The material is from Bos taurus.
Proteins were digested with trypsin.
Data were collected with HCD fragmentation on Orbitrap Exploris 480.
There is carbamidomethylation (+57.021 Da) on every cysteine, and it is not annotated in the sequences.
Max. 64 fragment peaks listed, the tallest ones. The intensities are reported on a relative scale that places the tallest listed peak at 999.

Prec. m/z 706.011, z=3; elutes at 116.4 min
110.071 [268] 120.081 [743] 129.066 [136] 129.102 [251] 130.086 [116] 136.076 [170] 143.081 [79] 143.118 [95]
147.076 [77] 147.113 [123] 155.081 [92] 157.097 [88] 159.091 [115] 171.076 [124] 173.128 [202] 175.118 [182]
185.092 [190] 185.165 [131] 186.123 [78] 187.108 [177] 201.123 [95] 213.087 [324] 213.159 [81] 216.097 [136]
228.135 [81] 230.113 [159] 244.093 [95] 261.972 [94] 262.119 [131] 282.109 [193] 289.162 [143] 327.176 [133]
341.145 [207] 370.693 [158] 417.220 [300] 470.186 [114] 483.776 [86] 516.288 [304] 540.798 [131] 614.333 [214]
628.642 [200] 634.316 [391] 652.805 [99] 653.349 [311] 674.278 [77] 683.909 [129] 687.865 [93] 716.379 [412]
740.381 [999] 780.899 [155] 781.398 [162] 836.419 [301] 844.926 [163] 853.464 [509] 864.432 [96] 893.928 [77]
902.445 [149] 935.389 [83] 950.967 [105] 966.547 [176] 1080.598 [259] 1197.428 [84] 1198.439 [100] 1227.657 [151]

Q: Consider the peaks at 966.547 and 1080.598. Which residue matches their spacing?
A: The spacing of 114.051 matches asparagine (N), whose residue mass is 114.043.

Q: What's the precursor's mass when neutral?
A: From (m/z − 1.00728) × 3 we get 2115.011 Da.

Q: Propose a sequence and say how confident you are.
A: AGSPDQEGFFNLLSHVQGGR [99%]

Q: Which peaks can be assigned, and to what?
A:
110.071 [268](immonium H) 120.081 [743](immonium F) 129.066 [136](b2) 129.102 [251](?) 130.086 [116](?) 136.076 [170](?) 143.081 [79](?) 143.118 [95](?)
147.076 [77](?) 147.113 [123](?) 155.081 [92](?) 157.097 [88](int SP-CO) 159.091 [115](?) 171.076 [124](?) 173.128 [202](int LS-CO) 175.118 [182](y1)
185.092 [190](int SP) 185.165 [131](?) 186.123 [78](?) 187.108 [177](?) 201.123 [95](int LS) 213.087 [324](int PD) 213.159 [81](?) 216.097 [136](b3)
228.135 [81](int NL) 230.113 [159](?) 244.093 [95](int DQ) 261.972 [94](?) 262.119 [131](int FN) 282.109 [193](?) 289.162 [143](y3) 327.176 [133](y6++)
341.145 [207](int PDQ) 370.693 [158](y7++) 417.220 [300](y4) 470.186 [114](int PDQE) 483.776 [86](y9++) 516.288 [304](y5) 540.798 [131](y10++) 614.333 [214](y11++)
628.642 [200](?) 634.316 [391](y17+++) 652.805 [99](?) 653.349 [311](y6) 674.278 [77](int PDQEGF) 683.909 [129](?) 687.865 [93](y12++) 716.379 [412](y13++)
740.381 [999](y7) 780.899 [155](y14++) 781.398 [162](y14++ isotope) 836.419 [301](y15-NH3++) 844.926 [163](y15++) 853.464 [509](y8) 864.432 [96](?) 893.928 [77](y16-NH3++)
902.445 [149](y16++) 935.389 [83](?) 950.967 [105](y17++) 966.547 [176](y9) 1080.598 [259](y10) 1197.428 [84](?) 1198.439 [100](?) 1227.657 [151](y11)